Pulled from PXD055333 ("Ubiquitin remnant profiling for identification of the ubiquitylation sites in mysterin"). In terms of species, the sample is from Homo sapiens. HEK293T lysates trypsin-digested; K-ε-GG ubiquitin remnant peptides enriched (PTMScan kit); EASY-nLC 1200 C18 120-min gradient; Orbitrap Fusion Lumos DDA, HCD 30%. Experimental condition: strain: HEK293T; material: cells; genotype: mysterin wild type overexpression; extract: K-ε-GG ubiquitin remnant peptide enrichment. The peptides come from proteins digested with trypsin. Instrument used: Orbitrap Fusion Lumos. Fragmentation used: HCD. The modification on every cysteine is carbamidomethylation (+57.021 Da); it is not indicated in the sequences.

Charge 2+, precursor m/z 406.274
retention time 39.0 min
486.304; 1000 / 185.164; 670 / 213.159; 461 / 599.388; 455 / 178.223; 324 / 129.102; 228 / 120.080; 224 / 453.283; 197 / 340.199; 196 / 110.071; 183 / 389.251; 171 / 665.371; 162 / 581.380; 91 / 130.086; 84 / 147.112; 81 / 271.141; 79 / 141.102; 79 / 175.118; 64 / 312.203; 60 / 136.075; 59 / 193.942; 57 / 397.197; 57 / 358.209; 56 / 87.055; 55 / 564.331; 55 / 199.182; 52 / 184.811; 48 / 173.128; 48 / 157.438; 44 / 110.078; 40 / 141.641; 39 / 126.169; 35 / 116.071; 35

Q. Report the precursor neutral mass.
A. From (m/z − 1.00728) × 2 we get 810.533 Da.

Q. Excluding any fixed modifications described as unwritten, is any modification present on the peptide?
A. No.

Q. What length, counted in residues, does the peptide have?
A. Number of residues: 7.

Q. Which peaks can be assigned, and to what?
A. 175.118 y1, 185.164 a2, 213.159 b2, 389.251 y3, 486.304 y4, 581.380 y5-H2O, 599.388 y5

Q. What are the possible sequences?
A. LVLPITR [very likely]

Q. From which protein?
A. Protein FAM47B (FAM47B, Q8NA70), residues 399 to 405.

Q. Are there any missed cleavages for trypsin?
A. None present.

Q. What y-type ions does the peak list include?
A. y1, y3, y4 and y5.